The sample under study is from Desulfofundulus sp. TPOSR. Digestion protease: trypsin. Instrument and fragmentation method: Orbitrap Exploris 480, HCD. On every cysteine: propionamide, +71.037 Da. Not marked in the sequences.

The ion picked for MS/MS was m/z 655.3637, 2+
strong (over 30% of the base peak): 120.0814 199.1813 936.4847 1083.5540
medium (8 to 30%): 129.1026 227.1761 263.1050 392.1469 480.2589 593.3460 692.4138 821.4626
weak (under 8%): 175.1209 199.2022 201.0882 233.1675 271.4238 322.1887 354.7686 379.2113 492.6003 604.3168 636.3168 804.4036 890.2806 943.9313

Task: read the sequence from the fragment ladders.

The neutral mass calculated from the precursor m/z 655.3637 and charge 2+ is 1308.713 Da.

Reading from the C-terminal end, the y series starts at water plus a proton (19.018):
y1 175.1209: +156.1031 = R
y2 322.1887: +147.0678 = F
y3 379.2113: +57.0226 = G
y4 480.2589: +101.0476 = T
y5 593.3460: +113.0871 = L/I
y6 692.4138: +99.0678 = V
y7 821.4626: +129.0488 = E
y8 936.4847: +115.0221 = D
y9 1083.5540: +147.0693 = F
Whole peptide (MH+) minus the last y ion: 226.17 = possibly L/I + L/I

Putting the steps together: [226.17]FDEVLTGFR. This is not a full sequence. Leu and Ile weigh the same, so both are written L.

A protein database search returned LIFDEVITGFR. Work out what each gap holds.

LI accounts for the 226.17 gap (calc. 226.168).
Its calculated mass is 1308.708 Da, and the precursor gives 1308.713.

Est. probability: 99%
Marked peaks: 175.1209 = y1 | 322.1887 = y2 | 379.2113 = y3 | 480.2589 = y4 | 593.3460 = y5 | 692.4138 = y6 | 821.4626 = y7 | 936.4847 = y8 | 1083.5540 = y9 | 227.1761 = b2 | 199.1813 = a2 | 263.1050 = int(FD) | 392.1469 = int(FDE) | 120.0814 = imm. F